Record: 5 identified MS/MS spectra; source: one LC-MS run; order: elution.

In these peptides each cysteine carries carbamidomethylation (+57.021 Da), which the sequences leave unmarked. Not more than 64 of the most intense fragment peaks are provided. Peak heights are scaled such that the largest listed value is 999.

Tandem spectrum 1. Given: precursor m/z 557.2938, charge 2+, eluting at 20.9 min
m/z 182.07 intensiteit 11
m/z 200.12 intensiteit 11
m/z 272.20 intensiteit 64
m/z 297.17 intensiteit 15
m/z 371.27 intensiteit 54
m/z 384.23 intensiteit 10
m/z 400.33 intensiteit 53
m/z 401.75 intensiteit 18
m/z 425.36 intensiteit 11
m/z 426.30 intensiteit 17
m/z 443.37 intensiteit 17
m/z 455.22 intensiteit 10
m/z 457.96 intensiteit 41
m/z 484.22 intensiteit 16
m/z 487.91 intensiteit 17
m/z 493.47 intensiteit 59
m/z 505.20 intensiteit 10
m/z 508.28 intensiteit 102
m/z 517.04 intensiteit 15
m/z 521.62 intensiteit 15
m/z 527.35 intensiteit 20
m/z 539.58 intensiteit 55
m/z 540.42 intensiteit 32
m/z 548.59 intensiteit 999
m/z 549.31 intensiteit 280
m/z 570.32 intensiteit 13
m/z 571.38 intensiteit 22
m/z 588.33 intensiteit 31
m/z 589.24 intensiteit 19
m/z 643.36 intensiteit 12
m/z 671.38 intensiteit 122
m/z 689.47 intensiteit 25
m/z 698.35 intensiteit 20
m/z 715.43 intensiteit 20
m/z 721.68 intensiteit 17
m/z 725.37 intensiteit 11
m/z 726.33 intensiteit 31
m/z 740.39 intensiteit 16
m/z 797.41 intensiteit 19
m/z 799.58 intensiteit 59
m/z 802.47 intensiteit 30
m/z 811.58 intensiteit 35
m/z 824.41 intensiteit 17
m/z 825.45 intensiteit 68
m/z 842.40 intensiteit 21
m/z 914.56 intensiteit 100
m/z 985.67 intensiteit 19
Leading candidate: QADKYHVPR
Chance of being right: 0.99
Bond coverage: 7 of 8
Assignments:
m/z 182.07 intensiteit 11 [?]
m/z 200.12 intensiteit 11 [?]
m/z 272.20 intensiteit 64 [y2]
m/z 297.17 intensiteit 15 [?]
m/z 371.27 intensiteit 54 [y3]
m/z 384.23 intensiteit 10 [?]
m/z 400.33 intensiteit 53 [y6^2]
m/z 401.75 intensiteit 18 [?]
m/z 425.36 intensiteit 11 [?]
m/z 426.30 intensiteit 17 [?]
m/z 443.37 intensiteit 17 [?]
m/z 455.22 intensiteit 10 [?]
m/z 457.96 intensiteit 41 [y7^2]
m/z 484.22 intensiteit 16 [?]
m/z 487.91 intensiteit 17 [?]
m/z 493.47 intensiteit 59 [y8^2]
m/z 505.20 intensiteit 10 [?]
m/z 508.28 intensiteit 102 [y4]
m/z 517.04 intensiteit 15 [?]
m/z 521.62 intensiteit 15 [?]
m/z 527.35 intensiteit 20 [?]
m/z 539.58 intensiteit 55 [?]
m/z 540.42 intensiteit 32 [?]
m/z 548.59 intensiteit 999 [parent-18^2]
m/z 549.31 intensiteit 280 [?]
m/z 570.32 intensiteit 13 [?]
m/z 571.38 intensiteit 22 [?]
m/z 588.33 intensiteit 31 [b5-18]
m/z 589.24 intensiteit 19 [?]
m/z 643.36 intensiteit 12 [?]
m/z 671.38 intensiteit 122 [y5]
m/z 689.47 intensiteit 25 [?]
m/z 698.35 intensiteit 20 [?]
m/z 715.43 intensiteit 20 [?]
m/z 721.68 intensiteit 17 [?]
m/z 725.37 intensiteit 11 [?]
m/z 726.33 intensiteit 31 [b6-17]
m/z 740.39 intensiteit 16 [?]
m/z 797.41 intensiteit 19 [?]
m/z 799.58 intensiteit 59 [y6]
m/z 802.47 intensiteit 30 [?]
m/z 811.58 intensiteit 35 [?]
m/z 824.41 intensiteit 17 [?]
m/z 825.45 intensiteit 68 [b7-17]
m/z 842.40 intensiteit 21 [b7]
m/z 914.56 intensiteit 100 [y7]
m/z 985.67 intensiteit 19 [?]

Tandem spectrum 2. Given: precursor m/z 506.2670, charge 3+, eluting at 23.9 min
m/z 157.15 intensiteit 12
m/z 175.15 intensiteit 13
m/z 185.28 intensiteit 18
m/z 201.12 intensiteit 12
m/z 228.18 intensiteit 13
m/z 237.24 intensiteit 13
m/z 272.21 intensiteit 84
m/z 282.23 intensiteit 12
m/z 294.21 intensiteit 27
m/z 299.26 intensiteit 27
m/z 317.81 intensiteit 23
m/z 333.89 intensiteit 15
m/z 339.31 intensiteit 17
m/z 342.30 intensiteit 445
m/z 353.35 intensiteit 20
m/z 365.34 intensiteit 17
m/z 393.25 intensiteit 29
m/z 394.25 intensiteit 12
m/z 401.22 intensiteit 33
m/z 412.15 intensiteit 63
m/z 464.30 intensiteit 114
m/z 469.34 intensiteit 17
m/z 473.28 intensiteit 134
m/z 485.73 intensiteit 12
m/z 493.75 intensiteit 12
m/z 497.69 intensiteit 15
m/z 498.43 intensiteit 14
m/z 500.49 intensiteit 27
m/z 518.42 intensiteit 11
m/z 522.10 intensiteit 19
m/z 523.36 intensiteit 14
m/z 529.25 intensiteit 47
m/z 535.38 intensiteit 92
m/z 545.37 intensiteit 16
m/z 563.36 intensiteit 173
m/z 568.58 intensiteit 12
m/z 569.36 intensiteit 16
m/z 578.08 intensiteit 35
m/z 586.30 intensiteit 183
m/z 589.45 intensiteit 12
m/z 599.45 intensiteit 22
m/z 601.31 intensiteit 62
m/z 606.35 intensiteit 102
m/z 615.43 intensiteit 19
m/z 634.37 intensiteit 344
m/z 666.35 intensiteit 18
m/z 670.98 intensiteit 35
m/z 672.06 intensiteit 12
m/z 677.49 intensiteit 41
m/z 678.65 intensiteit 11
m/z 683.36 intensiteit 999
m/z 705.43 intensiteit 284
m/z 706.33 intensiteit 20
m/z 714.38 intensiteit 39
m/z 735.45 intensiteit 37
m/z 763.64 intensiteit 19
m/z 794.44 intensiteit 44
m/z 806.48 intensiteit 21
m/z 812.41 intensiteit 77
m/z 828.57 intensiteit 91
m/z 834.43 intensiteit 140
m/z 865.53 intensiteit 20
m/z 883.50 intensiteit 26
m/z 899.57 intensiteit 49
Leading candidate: VHGVAVAAEPGQEPR
Chance of being right: 0.99
Bond coverage: 12 of 14
Assignments:
m/z 157.15 intensiteit 12 [?]
m/z 175.15 intensiteit 13 [?]
m/z 185.28 intensiteit 18 [?]
m/z 201.12 intensiteit 12 [?]
m/z 228.18 intensiteit 13 [?]
m/z 237.24 intensiteit 13 [?]
m/z 272.21 intensiteit 84 [y2]
m/z 282.23 intensiteit 12 [?]
m/z 294.21 intensiteit 27 [b3]
m/z 299.26 intensiteit 27 [?]
m/z 317.81 intensiteit 23 [b7^2]
m/z 333.89 intensiteit 15 [?]
m/z 339.31 intensiteit 17 [?]
m/z 342.30 intensiteit 445 [y6^2]
m/z 353.35 intensiteit 20 [b8^2]
m/z 365.34 intensiteit 17 [?]
m/z 393.25 intensiteit 29 [b4]
m/z 394.25 intensiteit 12 [?]
m/z 401.22 intensiteit 33 [y3]
m/z 412.15 intensiteit 63 [?]
m/z 464.30 intensiteit 114 [b5]
m/z 469.34 intensiteit 17 [?]
m/z 473.28 intensiteit 134 [y14^3]
m/z 485.73 intensiteit 12 [?]
m/z 493.75 intensiteit 12 [?]
m/z 497.69 intensiteit 15 [?]
m/z 498.43 intensiteit 14 [?]
m/z 500.49 intensiteit 27 [?]
m/z 518.42 intensiteit 11 [?]
m/z 522.10 intensiteit 19 [?]
m/z 523.36 intensiteit 14 [?]
m/z 529.25 intensiteit 47 [y4]
m/z 535.38 intensiteit 92 [a6]
m/z 545.37 intensiteit 16 [?]
m/z 563.36 intensiteit 173 [b6]
m/z 568.58 intensiteit 12 [?]
m/z 569.36 intensiteit 16 [?]
m/z 578.08 intensiteit 35 [?]
m/z 586.30 intensiteit 183 [y5]
m/z 589.45 intensiteit 12 [?]
m/z 599.45 intensiteit 22 [?]
m/z 601.31 intensiteit 62 [?]
m/z 606.35 intensiteit 102 [a7]
m/z 615.43 intensiteit 19 [?]
m/z 634.37 intensiteit 344 [b7]
m/z 666.35 intensiteit 18 [?]
m/z 670.98 intensiteit 35 [?]
m/z 672.06 intensiteit 12 [?]
m/z 677.49 intensiteit 41 [?]
m/z 678.65 intensiteit 11 [?]
m/z 683.36 intensiteit 999 [y6]
m/z 705.43 intensiteit 284 [b8]
m/z 706.33 intensiteit 20 [b8 iso1]
m/z 714.38 intensiteit 39 [?]
m/z 735.45 intensiteit 37 [?]
m/z 763.64 intensiteit 19 [?]
m/z 794.44 intensiteit 44 [y7-18]
m/z 806.48 intensiteit 21 [?]
m/z 812.41 intensiteit 77 [y7]
m/z 828.57 intensiteit 91 [?]
m/z 834.43 intensiteit 140 [b9]
m/z 865.53 intensiteit 20 [?]
m/z 883.50 intensiteit 26 [y8]
m/z 899.57 intensiteit 49 [?]

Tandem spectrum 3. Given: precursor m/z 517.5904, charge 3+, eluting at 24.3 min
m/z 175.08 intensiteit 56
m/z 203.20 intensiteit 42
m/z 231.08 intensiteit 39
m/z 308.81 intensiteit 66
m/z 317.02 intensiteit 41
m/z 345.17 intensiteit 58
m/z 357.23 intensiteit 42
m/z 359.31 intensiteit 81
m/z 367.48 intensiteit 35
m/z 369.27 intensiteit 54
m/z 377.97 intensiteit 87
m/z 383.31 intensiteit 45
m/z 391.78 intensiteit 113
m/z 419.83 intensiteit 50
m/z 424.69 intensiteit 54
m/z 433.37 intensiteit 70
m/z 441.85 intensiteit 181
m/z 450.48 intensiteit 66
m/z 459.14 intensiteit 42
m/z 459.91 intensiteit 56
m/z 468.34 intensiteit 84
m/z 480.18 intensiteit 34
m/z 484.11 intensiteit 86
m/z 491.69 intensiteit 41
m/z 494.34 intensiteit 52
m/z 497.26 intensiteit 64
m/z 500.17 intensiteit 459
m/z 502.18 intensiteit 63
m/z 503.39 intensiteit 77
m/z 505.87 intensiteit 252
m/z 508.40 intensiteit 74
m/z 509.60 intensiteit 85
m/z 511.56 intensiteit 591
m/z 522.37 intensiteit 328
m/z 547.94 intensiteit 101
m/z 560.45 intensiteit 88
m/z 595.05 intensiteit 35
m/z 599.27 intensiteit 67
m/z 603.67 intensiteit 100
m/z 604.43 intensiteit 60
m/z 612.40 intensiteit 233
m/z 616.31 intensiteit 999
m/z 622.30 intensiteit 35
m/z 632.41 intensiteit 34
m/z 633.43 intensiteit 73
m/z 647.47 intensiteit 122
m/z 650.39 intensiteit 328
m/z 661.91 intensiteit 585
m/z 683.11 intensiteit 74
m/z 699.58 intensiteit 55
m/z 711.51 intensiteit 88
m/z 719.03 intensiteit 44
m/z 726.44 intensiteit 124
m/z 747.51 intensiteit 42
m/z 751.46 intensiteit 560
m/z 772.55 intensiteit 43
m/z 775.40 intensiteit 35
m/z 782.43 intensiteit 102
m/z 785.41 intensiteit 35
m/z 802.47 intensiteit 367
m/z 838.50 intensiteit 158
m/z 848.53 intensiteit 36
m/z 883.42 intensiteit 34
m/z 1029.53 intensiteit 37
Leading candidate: TREDNPSTQYALR
Chance of being right: 0.99
Bond coverage: 9 of 12
Assignments:
m/z 175.08 intensiteit 56 [y1]
m/z 203.20 intensiteit 42 [?]
m/z 231.08 intensiteit 39 [?]
m/z 308.81 intensiteit 66 [b5^2]
m/z 317.02 intensiteit 41 [?]
m/z 345.17 intensiteit 58 [?]
m/z 357.23 intensiteit 42 [b6^2]
m/z 359.31 intensiteit 81 [y3]
m/z 367.48 intensiteit 35 [?]
m/z 369.27 intensiteit 54 [b3-18]
m/z 377.97 intensiteit 87 [?]
m/z 383.31 intensiteit 45 [?]
m/z 391.78 intensiteit 113 [b7-18^2]
m/z 419.83 intensiteit 50 [y7^2]
m/z 424.69 intensiteit 54 [?]
m/z 433.37 intensiteit 70 [?]
m/z 441.85 intensiteit 181 [?]
m/z 450.48 intensiteit 66 [?]
m/z 459.14 intensiteit 42 [?]
m/z 459.91 intensiteit 56 [?]
m/z 468.34 intensiteit 84 [y8^2]
m/z 480.18 intensiteit 34 [?]
m/z 484.11 intensiteit 86 [y12^3 or b4-18]
m/z 491.69 intensiteit 41 [?]
m/z 494.34 intensiteit 52 [?]
m/z 497.26 intensiteit 64 [?]
m/z 500.17 intensiteit 459 [?]
m/z 502.18 intensiteit 63 [b4]
m/z 503.39 intensiteit 77 [?]
m/z 505.87 intensiteit 252 [?]
m/z 508.40 intensiteit 74 [?]
m/z 509.60 intensiteit 85 [?]
m/z 511.56 intensiteit 591 [parent-18^3]
m/z 522.37 intensiteit 328 [y4]
m/z 547.94 intensiteit 101 [?]
m/z 560.45 intensiteit 88 [?]
m/z 595.05 intensiteit 35 [?]
m/z 599.27 intensiteit 67 [b5-17]
m/z 603.67 intensiteit 100 [?]
m/z 604.43 intensiteit 60 [?]
m/z 612.40 intensiteit 233 [?]
m/z 616.31 intensiteit 999 [b5]
m/z 622.30 intensiteit 35 [?]
m/z 632.41 intensiteit 34 [?]
m/z 633.43 intensiteit 73 [?]
m/z 647.47 intensiteit 122 [y11^2]
m/z 650.39 intensiteit 328 [y5]
m/z 661.91 intensiteit 585 [?]
m/z 683.11 intensiteit 74 [?]
m/z 699.58 intensiteit 55 [?]
m/z 711.51 intensiteit 88 [?]
m/z 719.03 intensiteit 44 [?]
m/z 726.44 intensiteit 124 [?]
m/z 747.51 intensiteit 42 [?]
m/z 751.46 intensiteit 560 [y6]
m/z 772.55 intensiteit 43 [?]
m/z 775.40 intensiteit 35 [?]
m/z 782.43 intensiteit 102 [b7-18]
m/z 785.41 intensiteit 35 [?]
m/z 802.47 intensiteit 367 [?]
m/z 838.50 intensiteit 158 [y7]
m/z 848.53 intensiteit 36 [?]
m/z 883.42 intensiteit 34 [b8-18]
m/z 1029.53 intensiteit 37 [b9]

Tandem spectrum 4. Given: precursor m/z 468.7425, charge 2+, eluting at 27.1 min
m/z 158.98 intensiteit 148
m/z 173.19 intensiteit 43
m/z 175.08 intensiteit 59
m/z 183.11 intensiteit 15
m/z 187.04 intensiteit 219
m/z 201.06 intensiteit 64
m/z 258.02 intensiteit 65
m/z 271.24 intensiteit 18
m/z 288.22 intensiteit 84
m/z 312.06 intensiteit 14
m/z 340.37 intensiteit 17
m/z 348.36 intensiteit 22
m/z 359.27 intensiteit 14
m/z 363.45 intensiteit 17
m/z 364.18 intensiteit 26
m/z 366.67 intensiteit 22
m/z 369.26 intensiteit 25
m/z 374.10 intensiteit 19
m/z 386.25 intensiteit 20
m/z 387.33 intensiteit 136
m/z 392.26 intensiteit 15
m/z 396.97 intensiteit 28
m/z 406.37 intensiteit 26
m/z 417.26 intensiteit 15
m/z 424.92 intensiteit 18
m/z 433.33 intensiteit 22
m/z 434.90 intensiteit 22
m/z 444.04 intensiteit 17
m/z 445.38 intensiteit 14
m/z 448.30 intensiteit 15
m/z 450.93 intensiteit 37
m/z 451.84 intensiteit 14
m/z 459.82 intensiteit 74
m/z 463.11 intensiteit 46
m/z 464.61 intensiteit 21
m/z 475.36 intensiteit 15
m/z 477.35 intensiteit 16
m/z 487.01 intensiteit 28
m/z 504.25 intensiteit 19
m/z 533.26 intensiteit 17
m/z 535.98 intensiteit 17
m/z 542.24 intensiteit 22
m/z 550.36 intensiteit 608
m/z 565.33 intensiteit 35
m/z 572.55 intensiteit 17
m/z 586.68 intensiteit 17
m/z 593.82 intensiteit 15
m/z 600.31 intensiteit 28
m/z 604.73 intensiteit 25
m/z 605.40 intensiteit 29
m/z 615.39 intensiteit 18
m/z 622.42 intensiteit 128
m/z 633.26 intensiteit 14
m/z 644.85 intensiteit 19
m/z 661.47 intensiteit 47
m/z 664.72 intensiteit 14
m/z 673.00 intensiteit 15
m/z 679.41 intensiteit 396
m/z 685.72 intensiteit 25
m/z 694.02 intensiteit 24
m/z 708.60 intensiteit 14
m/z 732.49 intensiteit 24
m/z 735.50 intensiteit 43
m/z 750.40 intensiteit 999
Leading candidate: GEAEYVLR
Chance of being right: 0.99
Bond coverage: 6 of 7
Assignments:
m/z 158.98 intensiteit 148 [a2]
m/z 173.19 intensiteit 43 [?]
m/z 175.08 intensiteit 59 [y1]
m/z 183.11 intensiteit 15 [?]
m/z 187.04 intensiteit 219 [b2]
m/z 201.06 intensiteit 64 [?]
m/z 258.02 intensiteit 65 [b3]
m/z 271.24 intensiteit 18 [?]
m/z 288.22 intensiteit 84 [y2]
m/z 312.06 intensiteit 14 [?]
m/z 340.37 intensiteit 17 [?]
m/z 348.36 intensiteit 22 [?]
m/z 359.27 intensiteit 14 [?]
m/z 363.45 intensiteit 17 [?]
m/z 364.18 intensiteit 26 [?]
m/z 366.67 intensiteit 22 [?]
m/z 369.26 intensiteit 25 [?]
m/z 374.10 intensiteit 19 [?]
m/z 386.25 intensiteit 20 [?]
m/z 387.33 intensiteit 136 [y3]
m/z 392.26 intensiteit 15 [?]
m/z 396.97 intensiteit 28 [?]
m/z 406.37 intensiteit 26 [?]
m/z 417.26 intensiteit 15 [?]
m/z 424.92 intensiteit 18 [?]
m/z 433.33 intensiteit 22 [?]
m/z 434.90 intensiteit 22 [?]
m/z 444.04 intensiteit 17 [?]
m/z 445.38 intensiteit 14 [?]
m/z 448.30 intensiteit 15 [?]
m/z 450.93 intensiteit 37 [?]
m/z 451.84 intensiteit 14 [?]
m/z 459.82 intensiteit 74 [parent-18^2]
m/z 463.11 intensiteit 46 [?]
m/z 464.61 intensiteit 21 [?]
m/z 475.36 intensiteit 15 [?]
m/z 477.35 intensiteit 16 [?]
m/z 487.01 intensiteit 28 [?]
m/z 504.25 intensiteit 19 [?]
m/z 533.26 intensiteit 17 [?]
m/z 535.98 intensiteit 17 [?]
m/z 542.24 intensiteit 22 [?]
m/z 550.36 intensiteit 608 [y4]
m/z 565.33 intensiteit 35 [?]
m/z 572.55 intensiteit 17 [?]
m/z 586.68 intensiteit 17 [?]
m/z 593.82 intensiteit 15 [?]
m/z 600.31 intensiteit 28 [?]
m/z 604.73 intensiteit 25 [?]
m/z 605.40 intensiteit 29 [?]
m/z 615.39 intensiteit 18 [?]
m/z 622.42 intensiteit 128 [?]
m/z 633.26 intensiteit 14 [?]
m/z 644.85 intensiteit 19 [?]
m/z 661.47 intensiteit 47 [y5-18]
m/z 664.72 intensiteit 14 [?]
m/z 673.00 intensiteit 15 [?]
m/z 679.41 intensiteit 396 [y5]
m/z 685.72 intensiteit 25 [?]
m/z 694.02 intensiteit 24 [?]
m/z 708.60 intensiteit 14 [?]
m/z 732.49 intensiteit 24 [y6-18]
m/z 735.50 intensiteit 43 [?]
m/z 750.40 intensiteit 999 [y6]

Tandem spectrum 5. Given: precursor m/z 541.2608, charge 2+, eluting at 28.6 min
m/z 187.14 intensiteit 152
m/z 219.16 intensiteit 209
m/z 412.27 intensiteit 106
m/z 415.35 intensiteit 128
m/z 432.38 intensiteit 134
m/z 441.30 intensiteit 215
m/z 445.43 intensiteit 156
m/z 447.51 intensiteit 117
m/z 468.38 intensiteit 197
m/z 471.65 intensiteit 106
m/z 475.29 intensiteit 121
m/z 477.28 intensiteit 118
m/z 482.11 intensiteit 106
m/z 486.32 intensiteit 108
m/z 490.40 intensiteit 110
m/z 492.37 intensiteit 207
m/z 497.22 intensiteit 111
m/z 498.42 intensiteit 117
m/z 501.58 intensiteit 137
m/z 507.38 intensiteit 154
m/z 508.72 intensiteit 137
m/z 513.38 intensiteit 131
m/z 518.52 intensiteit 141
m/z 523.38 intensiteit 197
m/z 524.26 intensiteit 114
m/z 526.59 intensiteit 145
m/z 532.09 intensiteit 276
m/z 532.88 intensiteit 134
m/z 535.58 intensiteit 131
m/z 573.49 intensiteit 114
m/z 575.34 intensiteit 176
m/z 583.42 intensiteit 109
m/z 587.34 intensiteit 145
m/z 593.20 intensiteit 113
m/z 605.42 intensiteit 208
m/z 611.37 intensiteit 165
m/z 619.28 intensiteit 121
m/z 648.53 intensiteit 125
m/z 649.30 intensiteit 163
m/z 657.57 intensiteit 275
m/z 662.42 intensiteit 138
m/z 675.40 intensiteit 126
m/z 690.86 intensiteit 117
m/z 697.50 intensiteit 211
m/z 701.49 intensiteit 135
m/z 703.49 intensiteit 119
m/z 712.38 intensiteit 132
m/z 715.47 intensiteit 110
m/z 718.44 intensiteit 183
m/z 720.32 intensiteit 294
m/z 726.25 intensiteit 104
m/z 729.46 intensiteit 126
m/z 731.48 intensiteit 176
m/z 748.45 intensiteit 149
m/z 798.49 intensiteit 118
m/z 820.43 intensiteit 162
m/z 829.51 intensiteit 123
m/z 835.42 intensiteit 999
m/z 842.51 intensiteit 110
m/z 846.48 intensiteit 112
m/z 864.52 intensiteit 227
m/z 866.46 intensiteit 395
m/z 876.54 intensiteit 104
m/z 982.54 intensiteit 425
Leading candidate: VFDDLTESR
Chance of being right: 0.99
Bond coverage: 6 of 8
Assignments:
m/z 187.14 intensiteit 152 [?]
m/z 219.16 intensiteit 209 [a2]
m/z 412.27 intensiteit 106 [?]
m/z 415.35 intensiteit 128 [?]
m/z 432.38 intensiteit 134 [?]
m/z 441.30 intensiteit 215 [?]
m/z 445.43 intensiteit 156 [?]
m/z 447.51 intensiteit 117 [?]
m/z 468.38 intensiteit 197 [?]
m/z 471.65 intensiteit 106 [?]
m/z 475.29 intensiteit 121 [y4-17]
m/z 477.28 intensiteit 118 [b4]
m/z 482.11 intensiteit 106 [?]
m/z 486.32 intensiteit 108 [?]
m/z 490.40 intensiteit 110 [?]
m/z 492.37 intensiteit 207 [y4]
m/z 497.22 intensiteit 111 [?]
m/z 498.42 intensiteit 117 [?]
m/z 501.58 intensiteit 137 [?]
m/z 507.38 intensiteit 154 [?]
m/z 508.72 intensiteit 137 [?]
m/z 513.38 intensiteit 131 [?]
m/z 518.52 intensiteit 141 [?]
m/z 523.38 intensiteit 197 [?]
m/z 524.26 intensiteit 114 [?]
m/z 526.59 intensiteit 145 [?]
m/z 532.09 intensiteit 276 [?]
m/z 532.88 intensiteit 134 [?]
m/z 535.58 intensiteit 131 [?]
m/z 573.49 intensiteit 114 [?]
m/z 575.34 intensiteit 176 [?]
m/z 583.42 intensiteit 109 [?]
m/z 587.34 intensiteit 145 [y5-18]
m/z 593.20 intensiteit 113 [?]
m/z 605.42 intensiteit 208 [y5]
m/z 611.37 intensiteit 165 [?]
m/z 619.28 intensiteit 121 [?]
m/z 648.53 intensiteit 125 [?]
m/z 649.30 intensiteit 163 [?]
m/z 657.57 intensiteit 275 [?]
m/z 662.42 intensiteit 138 [?]
m/z 675.40 intensiteit 126 [?]
m/z 690.86 intensiteit 117 [?]
m/z 697.50 intensiteit 211 [?]
m/z 701.49 intensiteit 135 [?]
m/z 703.49 intensiteit 119 [?]
m/z 712.38 intensiteit 132 [?]
m/z 715.47 intensiteit 110 [?]
m/z 718.44 intensiteit 183 [?]
m/z 720.32 intensiteit 294 [y6]
m/z 726.25 intensiteit 104 [?]
m/z 729.46 intensiteit 126 [?]
m/z 731.48 intensiteit 176 [?]
m/z 748.45 intensiteit 149 [?]
m/z 798.49 intensiteit 118 [?]
m/z 820.43 intensiteit 162 [b7]
m/z 829.51 intensiteit 123 [?]
m/z 835.42 intensiteit 999 [y7]
m/z 842.51 intensiteit 110 [?]
m/z 846.48 intensiteit 112 [?]
m/z 864.52 intensiteit 227 [?]
m/z 866.46 intensiteit 395 [?]
m/z 876.54 intensiteit 104 [?]
m/z 982.54 intensiteit 425 [y8]

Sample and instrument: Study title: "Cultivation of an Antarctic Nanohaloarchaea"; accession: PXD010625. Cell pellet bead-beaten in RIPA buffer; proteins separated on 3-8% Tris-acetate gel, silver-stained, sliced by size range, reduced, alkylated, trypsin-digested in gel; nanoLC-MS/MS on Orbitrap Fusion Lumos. Experimental condition: run type: fraction series; organism: Candidatus Nanohaloarchaeum antarcticus with Halorubrum lacusprofundi (enrichment co-culture); material: cells (whole cell protein extract); extract: SDS-PAGE gel slice, in-gel trypsin digest; fraction: gel slice 95-175 kDa. The proteins were cleaved with trypsin. Spectrometer: Orbitrap Fusion Lumos. Expect fragment mass errors of up to 0.5 m/z.